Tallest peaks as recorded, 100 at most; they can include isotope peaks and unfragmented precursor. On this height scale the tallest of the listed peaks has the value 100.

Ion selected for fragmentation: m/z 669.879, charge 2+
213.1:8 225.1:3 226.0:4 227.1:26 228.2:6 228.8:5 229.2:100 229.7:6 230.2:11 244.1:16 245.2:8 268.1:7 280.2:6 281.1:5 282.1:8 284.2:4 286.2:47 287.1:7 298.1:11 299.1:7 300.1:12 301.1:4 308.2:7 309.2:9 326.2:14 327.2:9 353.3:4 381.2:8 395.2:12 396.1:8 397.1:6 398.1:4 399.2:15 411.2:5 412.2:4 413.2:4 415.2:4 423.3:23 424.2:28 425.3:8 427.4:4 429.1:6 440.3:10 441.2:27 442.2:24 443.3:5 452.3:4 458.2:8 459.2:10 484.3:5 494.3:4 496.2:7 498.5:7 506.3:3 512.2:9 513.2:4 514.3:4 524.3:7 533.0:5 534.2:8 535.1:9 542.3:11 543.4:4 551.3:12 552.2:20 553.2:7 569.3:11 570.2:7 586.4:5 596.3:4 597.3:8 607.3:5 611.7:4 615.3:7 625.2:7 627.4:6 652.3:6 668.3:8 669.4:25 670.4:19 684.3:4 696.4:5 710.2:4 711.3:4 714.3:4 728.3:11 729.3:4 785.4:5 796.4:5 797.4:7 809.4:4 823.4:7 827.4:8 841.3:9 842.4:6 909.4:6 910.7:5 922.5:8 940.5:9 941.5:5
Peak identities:
229.2 y2 +PL
286.2 y3 +G
399.2 y4 +L
797.4 y8
227.1 b2 +IL
326.2 b3 +V
427.4 b4 +T
542.3 b5 +D
841.3 b8 +PDS
940.5 b9 +V
381.2 y4-18
308.2 b3-18
524.3 b5-18
823.4 b8-18
922.5 b9-18
543.4 b5 isotope
941.5 b9 isotope
Leading candidate: ILVTDPDSVLGPL
How sure: 99%
Modified residues: none | Molecular formula: C61H103N13O20 | Theoretical neutral mass: 1337.7442 Da | Backbone bonds with an ion: 8 of 12 | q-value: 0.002 | Specificity: one end was not made by the enzyme | Order not shown by the fragments: P6-S8, P12-L13

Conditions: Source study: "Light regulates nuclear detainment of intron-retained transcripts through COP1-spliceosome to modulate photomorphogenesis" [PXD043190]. The origin of the sample is Arabidopsis thaliana. Experimental condition: genotype: DCS6 overexpression (YFP tag); treatment: immunoprecipitation bait DCS6 (YFP tag). The enzyme used for digestion was trypsin. Note that the data were acquired on Orbitrap Fusion with HCD fragmentation. Fragments were measured at unit resolution, so match them within 0.5 m/z.